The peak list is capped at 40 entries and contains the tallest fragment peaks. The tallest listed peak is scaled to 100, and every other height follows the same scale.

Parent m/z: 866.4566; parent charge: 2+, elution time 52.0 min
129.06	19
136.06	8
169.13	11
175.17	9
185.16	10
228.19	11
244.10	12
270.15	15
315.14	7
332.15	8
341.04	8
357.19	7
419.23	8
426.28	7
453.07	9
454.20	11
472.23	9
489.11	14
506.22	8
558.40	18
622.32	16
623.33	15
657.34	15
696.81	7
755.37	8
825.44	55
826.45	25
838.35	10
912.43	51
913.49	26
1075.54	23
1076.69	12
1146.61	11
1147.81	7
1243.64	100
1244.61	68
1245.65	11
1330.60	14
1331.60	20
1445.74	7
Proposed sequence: SSLNSPAYSPAVGNIVR [confident, 99%]
Calculated monoisotopic mass: 1730.8951 Da
Precursor error: +2.0 ppm
Protein match: Anillin (XELAEV_18022865mg, A0A974HNK3)
Position in protein: 653-669
Organism: Xenopus laevis
Observed mass: 1730.899 Da
Residues the ladder does not order: S1-N4, P10-V12, G13-R17
Marked peaks: 558.40 y5, 825.44 y8, 912.43 y9, 1075.54 y10, 1146.61 y11, 1243.64 y12, 622.32 y12^2, 1330.60 y13, 489.11 b5, 270.15 b3-H2O, 472.23 b5-NH3, 175.17 y1 or b2, 657.34 y6 or b7, 136.06 imm. Y, 826.45 y8 13C, 913.49 y9 13C, 1076.69 y10 13C, 1244.61 y12 13C

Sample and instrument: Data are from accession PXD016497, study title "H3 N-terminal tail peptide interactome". Sample organism: Xenopus laevis. Experimental condition: material: egg extract; extract: biotinylated H3.3 N-terminal tail peptide pull-down, streptavidin beads. Proteins were digested with trypsin. MS2 spectra: HCD, acquired on Orbitrap Fusion. Fragment tolerance: 0.5 m/z.